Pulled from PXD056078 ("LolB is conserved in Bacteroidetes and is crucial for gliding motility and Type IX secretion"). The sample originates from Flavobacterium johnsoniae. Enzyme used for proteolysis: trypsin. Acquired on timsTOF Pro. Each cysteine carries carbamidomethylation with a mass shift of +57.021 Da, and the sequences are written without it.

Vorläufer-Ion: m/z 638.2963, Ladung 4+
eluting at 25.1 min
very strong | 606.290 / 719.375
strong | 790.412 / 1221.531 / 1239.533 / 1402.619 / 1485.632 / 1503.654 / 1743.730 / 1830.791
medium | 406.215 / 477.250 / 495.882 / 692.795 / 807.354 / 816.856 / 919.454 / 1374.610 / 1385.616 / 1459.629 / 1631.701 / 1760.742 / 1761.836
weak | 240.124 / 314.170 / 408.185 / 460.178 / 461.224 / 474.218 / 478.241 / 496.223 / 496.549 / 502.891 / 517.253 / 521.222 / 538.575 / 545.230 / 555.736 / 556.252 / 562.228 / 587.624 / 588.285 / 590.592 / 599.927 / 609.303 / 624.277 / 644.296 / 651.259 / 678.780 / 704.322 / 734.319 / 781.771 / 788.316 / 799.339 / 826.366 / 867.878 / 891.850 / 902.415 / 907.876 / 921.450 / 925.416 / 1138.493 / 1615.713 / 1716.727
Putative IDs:
#1 DKYEDHHNVTYTQEAIEACVK - 99%
Modified residues: only the fixed ones | Elemental formula: C109H164N30O39S | Error: +2.7 ppm | Observed mass: 2549.156 Da | Residues whose order the peaks leave open: D1-D5, H7-V9, C19-K21
Identified fragments: 314.17 int. EAI, 406.22 y3, 477.25 y4, 588.29 y15^3, 606.29 y5, 651.26 b5, 692.80 b11-H2O^2, 719.38 y6, 788.32 b6, 790.41 y7, 807.35 b13-H2O^2, 902.42 y8-NH3, 907.88 b15-NH3^2, 919.45 y8, 1138.49 b9, 1221.53 b10-H2O, 1239.53 b10, 1374.61 a11, 1402.62 b11, 1485.63 b12-H2O, 1503.65 b12, 1631.70 b13, 1743.73 b14-NH3, 1760.74 b14